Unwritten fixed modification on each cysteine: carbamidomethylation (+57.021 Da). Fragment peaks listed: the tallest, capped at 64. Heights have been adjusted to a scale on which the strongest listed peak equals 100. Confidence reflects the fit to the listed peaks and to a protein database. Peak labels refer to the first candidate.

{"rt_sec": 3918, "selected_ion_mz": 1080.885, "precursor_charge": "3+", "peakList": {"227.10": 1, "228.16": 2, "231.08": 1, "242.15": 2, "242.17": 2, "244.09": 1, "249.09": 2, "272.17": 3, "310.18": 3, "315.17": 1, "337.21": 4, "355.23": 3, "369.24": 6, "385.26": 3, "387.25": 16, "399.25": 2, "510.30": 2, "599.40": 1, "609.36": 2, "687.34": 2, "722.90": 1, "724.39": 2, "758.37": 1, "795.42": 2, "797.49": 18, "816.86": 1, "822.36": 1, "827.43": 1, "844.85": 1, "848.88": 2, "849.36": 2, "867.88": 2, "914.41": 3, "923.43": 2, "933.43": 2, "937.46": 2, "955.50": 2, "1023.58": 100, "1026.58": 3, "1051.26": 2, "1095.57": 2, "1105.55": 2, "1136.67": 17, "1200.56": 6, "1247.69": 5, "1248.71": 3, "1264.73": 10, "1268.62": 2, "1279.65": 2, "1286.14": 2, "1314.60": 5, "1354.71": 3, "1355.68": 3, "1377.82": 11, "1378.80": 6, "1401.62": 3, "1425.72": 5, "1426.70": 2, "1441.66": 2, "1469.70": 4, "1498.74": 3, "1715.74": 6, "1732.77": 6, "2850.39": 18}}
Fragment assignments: y(2) at 272.17; y(3) at 385.26; y(5) at 599.40; y(7) at 797.49; y(7)^2 at 399.25; y(9) at 1023.58; y(10) at 1136.67; y(11) at 1264.73; y(12) at 1377.82; y(24)^2 at 1279.65; b(9) at 914.41; b(12) at 1200.56; b(13) at 1314.60; b(14) at 1401.62; y(11)-NH3 at 1247.69; b(17)-H2O at 1732.77; b(18)-H2O^2 at 923.43; internal PE at 227.10; internal TM(ox)-H2O at 231.08; internal IQ at 242.15; internal TM(ox) at 249.09
Best hit: ITTETHGSSTGQNSTM(ox)TLIQLPEPTTILPR (0.90)
Elemental formula: C137H230N38O50S
Calculated monoisotopic mass: 3239.6344 Da
Share of listed intensity explained: 61%
Backbone bonds with an ion: 13 of 29
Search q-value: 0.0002
Protein: Ribosome biogenesis regulatory protein (RRS1, A0A1D8PCC8)
Residues the ladder does not order: I1-H6, G7-S9, T10-Q12, T15-L18, P22-E23, P24-T25, T26-I27, P29-R30

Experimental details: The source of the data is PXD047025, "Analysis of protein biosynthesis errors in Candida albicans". The analysed material came from Candida albicans. Glass-bead lysis, then 12% SDS-PAGE with 8 gel fractions per lane and in-gel tryptic digestion. C18 nanoLC with a 92 min gradient on a Q Exactive, DDA top-10 HCD. Reinjections used exclusion lists of the most abundant peptides. Sample conditions: strain: T0; genotype: wild type; material: cells; medium: YPD; time: exponential phase (OD 1.0-1.5). Cleavage enzyme: trypsin. These spectra were measured on Q Exactive.